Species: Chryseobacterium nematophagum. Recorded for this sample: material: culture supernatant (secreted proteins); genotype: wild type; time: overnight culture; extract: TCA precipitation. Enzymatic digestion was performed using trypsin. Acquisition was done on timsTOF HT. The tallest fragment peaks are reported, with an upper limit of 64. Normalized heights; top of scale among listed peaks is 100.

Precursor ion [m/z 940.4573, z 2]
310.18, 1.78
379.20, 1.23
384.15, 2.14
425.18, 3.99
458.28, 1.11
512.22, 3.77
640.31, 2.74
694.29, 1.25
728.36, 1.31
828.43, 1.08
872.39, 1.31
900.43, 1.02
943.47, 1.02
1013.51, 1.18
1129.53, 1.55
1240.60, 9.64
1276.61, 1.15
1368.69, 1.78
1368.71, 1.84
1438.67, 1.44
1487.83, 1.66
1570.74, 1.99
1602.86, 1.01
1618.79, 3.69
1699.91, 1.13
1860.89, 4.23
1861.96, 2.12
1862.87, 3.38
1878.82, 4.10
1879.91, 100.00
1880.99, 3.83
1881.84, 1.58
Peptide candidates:
1. NFYSKPIASFNWDYK, probability 0.99
PTMs: none; Molecular formula: C91H122N20O24; Monoisotopic mass: 1878.8941 Da; Explained intensity: 78%; Bonds covered: 7 of 14; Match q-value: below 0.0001; Stretches of unproven order: N1-F2, P6-S9, F10-W12, Y14-K15
Fragment assignments: 310.18 [y2] | 425.18 [b3] | 512.22 [b4] | 640.31 [b5] | 728.36 [b12++] | 872.39 [y6] | 1240.60 [y10] | 1368.69 [y11] | 1438.67 [b12-NH3] | 1570.74 [b13] | 1618.79 [y13] | 1879.91 [precursor]